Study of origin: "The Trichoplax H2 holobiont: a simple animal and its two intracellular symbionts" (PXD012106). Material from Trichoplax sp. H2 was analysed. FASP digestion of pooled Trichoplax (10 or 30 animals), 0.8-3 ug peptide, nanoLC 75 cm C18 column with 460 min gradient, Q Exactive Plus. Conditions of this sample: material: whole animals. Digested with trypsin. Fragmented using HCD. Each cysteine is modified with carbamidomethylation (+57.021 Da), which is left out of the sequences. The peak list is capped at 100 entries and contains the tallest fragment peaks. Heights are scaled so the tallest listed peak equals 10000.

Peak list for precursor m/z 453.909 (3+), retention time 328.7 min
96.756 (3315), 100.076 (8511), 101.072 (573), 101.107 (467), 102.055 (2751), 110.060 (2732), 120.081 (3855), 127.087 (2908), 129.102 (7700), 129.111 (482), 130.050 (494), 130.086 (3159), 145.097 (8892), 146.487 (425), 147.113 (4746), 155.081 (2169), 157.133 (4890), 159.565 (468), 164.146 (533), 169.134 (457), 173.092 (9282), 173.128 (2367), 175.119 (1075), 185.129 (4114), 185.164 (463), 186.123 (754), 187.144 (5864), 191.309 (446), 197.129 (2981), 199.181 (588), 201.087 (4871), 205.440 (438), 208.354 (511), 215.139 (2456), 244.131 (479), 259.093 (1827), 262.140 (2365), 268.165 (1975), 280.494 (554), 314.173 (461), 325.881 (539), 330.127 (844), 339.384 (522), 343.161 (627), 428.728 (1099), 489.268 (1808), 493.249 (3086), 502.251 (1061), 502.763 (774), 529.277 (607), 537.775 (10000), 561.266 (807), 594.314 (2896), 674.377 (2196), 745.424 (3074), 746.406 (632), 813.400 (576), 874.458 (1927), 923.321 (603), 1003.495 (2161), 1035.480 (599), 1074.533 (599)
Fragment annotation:
  101.11 immonium K
  102.06 immonium E
  129.10 y(1)-H2O
  130.09 y(1)-NH3
  145.10 a(2)
  147.11 y(1)
  155.08 b(2)-H2O
  157.13 int LA-CO
  173.09 b(2)
  185.13 int LA
  186.12 int GK
  187.14 int TL-CO
  197.13 int TL-H2O
  201.09 int AE
  215.14 int TL
  244.13 y(2)-H2O
  259.09 int EE
  262.14 y(2)
  268.17 b(3)-H2O
  330.13 int AEE
  343.16 int NLD
  428.73 y(8)-H2O++
  489.27 y(4)
  493.25 b(10)++
  502.25 y(9)++
  537.78 y(10)++
  594.31 y(11)++
  674.38 y(6)
  745.42 y(7)
  874.46 y(8)
  1003.50 y(9)
  1074.53 y(10)
Leading candidate: ATLAEEAGKNLDK
Match confidence: 0.99
Competing matches: none
Modified residues: none
Elemental formula: C57H98N16O22
Backbone bonds with an ion: 10 of 12
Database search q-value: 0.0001
Measured neutral mass: 1358.705 Da